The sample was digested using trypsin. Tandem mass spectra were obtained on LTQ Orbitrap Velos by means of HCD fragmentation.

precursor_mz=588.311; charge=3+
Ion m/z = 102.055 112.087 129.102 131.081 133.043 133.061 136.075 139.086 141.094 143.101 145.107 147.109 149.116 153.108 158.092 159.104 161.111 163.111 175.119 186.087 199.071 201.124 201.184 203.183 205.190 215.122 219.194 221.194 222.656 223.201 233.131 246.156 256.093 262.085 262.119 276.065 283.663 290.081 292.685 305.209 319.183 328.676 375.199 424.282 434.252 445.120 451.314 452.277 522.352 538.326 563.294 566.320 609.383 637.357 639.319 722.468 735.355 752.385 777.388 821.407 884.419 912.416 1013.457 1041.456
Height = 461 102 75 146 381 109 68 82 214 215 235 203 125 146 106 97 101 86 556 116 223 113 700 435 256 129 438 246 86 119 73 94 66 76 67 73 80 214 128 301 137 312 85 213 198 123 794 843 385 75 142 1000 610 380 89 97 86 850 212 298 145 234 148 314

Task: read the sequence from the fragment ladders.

Charge 3+ and m/z 588.311 put the neutral mass of the precursor at 1761.911 Da.

y series from the C-terminal end, starting value H2O + H+ (19.018):
y1 451.314: +432.296 = K(+304.21)
y2 522.352: +71.038 = A
y3 609.383: +87.031 = S
y4 722.468: +113.085 = L/I
Beyond the last y ion, up to the whole peptide (MH+): 1040.45 = a gap, not read here

b ions, from the N-terminus, starting at a proton (1.007):
b1 452.277: +451.270 = F with the terminal +304.21
b2 566.320: +114.043 = N
b3 637.357: +71.037 = A
b4 752.385: +115.028 = D
b5 912.416: +160.031 = C(+57.02)
b6 1041.456: +129.040 = E

The peptide assignment is [+304.2054]-FNADC[+57.0215]ELSAK[+304.2054], for which the calculated mass is 1761.918 Da. The steps do not tell L from I, so the letters chosen there are not shown by the ladders.

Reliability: confident
Ion assignments: {"102.055": "immonium E", "133.043": "immonium C(cam)", "158.092": "int NA-CO", "186.087": "int NA", "201.124": "int LS", "262.085": "int C[+57.0215]E-CO", "276.065": "int DC[+57.0215]", "290.081": "int C[+57.0215]E", "305.209": "intact tag", "424.282": "a1", "451.314": "y1", "452.277": "b1", "522.352": "y2", "538.326": "a2", "566.320": "b2", "609.383": "y3", "637.357": "b3", "722.468": "y4", "735.355": "b4-NH3", "752.385": "b4", "884.419": "a5", "912.416": "b5", "1013.457": "a6", "1041.456": "b6"}